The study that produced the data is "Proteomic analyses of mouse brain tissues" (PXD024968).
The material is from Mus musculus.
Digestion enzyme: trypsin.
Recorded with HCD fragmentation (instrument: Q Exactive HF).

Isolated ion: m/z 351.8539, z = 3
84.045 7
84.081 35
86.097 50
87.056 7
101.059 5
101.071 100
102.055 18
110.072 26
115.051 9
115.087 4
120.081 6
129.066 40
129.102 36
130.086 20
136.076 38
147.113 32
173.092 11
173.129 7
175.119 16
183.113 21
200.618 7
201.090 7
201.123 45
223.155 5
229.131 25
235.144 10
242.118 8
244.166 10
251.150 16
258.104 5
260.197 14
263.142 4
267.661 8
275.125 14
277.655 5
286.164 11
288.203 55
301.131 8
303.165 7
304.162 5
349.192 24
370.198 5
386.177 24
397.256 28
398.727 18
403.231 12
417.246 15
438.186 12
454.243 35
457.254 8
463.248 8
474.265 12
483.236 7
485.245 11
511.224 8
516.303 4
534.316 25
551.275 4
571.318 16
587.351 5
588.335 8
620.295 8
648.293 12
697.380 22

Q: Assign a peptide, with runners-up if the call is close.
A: GAEVYHHLK [almost certain]

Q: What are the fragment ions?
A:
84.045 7 imm. E-H2O
84.081 35 imm. K-NH3
86.097 50 imm. L/I
87.056 7 n/a
101.059 5 n/a
101.071 100 a2
102.055 18 imm. E
110.072 26 imm. H
115.051 9 n/a
115.087 4 n/a
120.081 6 n/a
129.066 40 b2
129.102 36 y1-H2O
130.086 20 y1-NH3
136.076 38 imm. Y
147.113 32 y1
173.092 11 n/a
173.129 7 n/a
175.119 16 n/a
183.113 21 n/a
200.618 7 n/a
201.090 7 n/a
201.123 45 n/a
223.155 5 internal HL-CO
229.131 25 n/a
235.144 10 n/a
242.118 8 n/a
244.166 10 n/a
251.150 16 internal HL
258.104 5 n/a
260.197 14 y2
263.142 4 n/a
267.661 8 y4++
275.125 14 internal HH
277.655 5 n/a
286.164 11 n/a
288.203 55 n/a
301.131 8 internal YH
303.165 7 n/a
304.162 5 n/a
349.192 24 y5++
370.198 5 n/a
386.177 24 n/a
397.256 28 y3
398.727 18 y6++
403.231 12 n/a
417.246 15 n/a
438.186 12 internal YHH
454.243 35 y7-H2O++
457.254 8 n/a
463.248 8 y7++
474.265 12 n/a
483.236 7 n/a
485.245 11 n/a
511.224 8 n/a
516.303 4 y4-H2O
534.316 25 y4
551.275 4 internal YHHL
571.318 16 n/a
587.351 5 n/a
588.335 8 n/a
620.295 8 n/a
648.293 12 n/a
697.380 22 y5

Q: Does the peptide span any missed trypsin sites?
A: No missed cleavages.

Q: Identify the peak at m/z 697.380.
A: Peak at m/z 697.380, assigned y5: the last 5 residues (YHHLK), charge 1+.

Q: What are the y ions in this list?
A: y1, y2, y3, y4, y5, y6 and y7.